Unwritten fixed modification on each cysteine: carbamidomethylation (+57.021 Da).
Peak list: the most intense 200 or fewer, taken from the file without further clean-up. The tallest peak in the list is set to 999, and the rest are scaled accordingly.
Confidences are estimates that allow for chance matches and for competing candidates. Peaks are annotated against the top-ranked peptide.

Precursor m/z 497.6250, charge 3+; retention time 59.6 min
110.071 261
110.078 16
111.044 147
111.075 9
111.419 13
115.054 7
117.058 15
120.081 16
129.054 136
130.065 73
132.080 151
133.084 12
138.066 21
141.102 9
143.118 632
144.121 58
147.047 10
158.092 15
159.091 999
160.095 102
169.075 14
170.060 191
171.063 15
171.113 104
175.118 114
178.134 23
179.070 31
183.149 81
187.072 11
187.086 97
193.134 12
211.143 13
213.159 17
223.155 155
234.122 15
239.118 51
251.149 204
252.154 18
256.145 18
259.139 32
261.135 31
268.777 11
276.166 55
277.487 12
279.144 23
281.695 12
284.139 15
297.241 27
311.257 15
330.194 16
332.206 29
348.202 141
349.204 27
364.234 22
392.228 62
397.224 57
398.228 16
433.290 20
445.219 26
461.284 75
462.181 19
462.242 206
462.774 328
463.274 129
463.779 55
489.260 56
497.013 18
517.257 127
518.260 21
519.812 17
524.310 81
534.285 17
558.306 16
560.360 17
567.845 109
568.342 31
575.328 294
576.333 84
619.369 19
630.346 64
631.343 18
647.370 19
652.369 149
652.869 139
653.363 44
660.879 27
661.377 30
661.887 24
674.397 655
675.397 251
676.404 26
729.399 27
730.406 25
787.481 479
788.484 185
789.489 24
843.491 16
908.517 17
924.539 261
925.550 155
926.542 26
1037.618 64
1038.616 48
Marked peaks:
- y1 +R, 175.118
- y2 +T, 276.166
- y3 +W, 462.242
- y4 +L, 575.328
- y5 +V, 674.397
- y6 +I, 787.481
- y7 +H, 924.539
- y7(2+), 462.774
- y8 +L, 1037.618
- y9(2+) +P, 567.845
- y10(2+) +W, 660.879
- b2 +GL, 171.113
- y1-17, 158.092
- y2-17, 259.139
- y3-17, 445.219
- y4-17, 558.306
- y10-17(2+), 652.369
- a2, 143.118
- int(PL-28), 183.149
- int(PL), 211.143
- int(IV), 213.159
- int(LH-28), 223.155
- int(LH), 251.149
- int(WP-28), 256.145
- int(WP), 284.139
- int(PLH), 348.202
- int(LHI), 364.234
- int(LWP), 397.224
- int(PLHI), 461.284
- Imm-H, 110.071
- Imm-W, 159.091
- Imm-H 13C, 111.075
- a2 13C, 144.121
- Imm-W 13C, 160.095
- int(LH) 13C, 252.154
- int(PLH) 13C, 349.204
- int(LWP) 13C, 398.228
- y7(2+) 13C, 463.274
- y7(2+) 13C2, 463.779
- y9(2+) 13C, 568.342
- y4 13C, 576.333
- y10-17(2+) 13C, 652.869
- y10(2+) 13C, 661.377
- y5 13C, 675.397
- y5 13C2, 676.404
- y6 13C, 788.484
- y6 13C2, 789.489
- y7 13C, 925.550
- y8 13C, 1038.616
Best candidate: GLWPLHIVLWTR (secure)
Modifications: none; Formula: C74H111N19O14; Neutral mass: 1489.853 Da

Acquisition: Taxon: Homo sapiens. Digestion: trypsin. The data were collected using HCD fragmentation.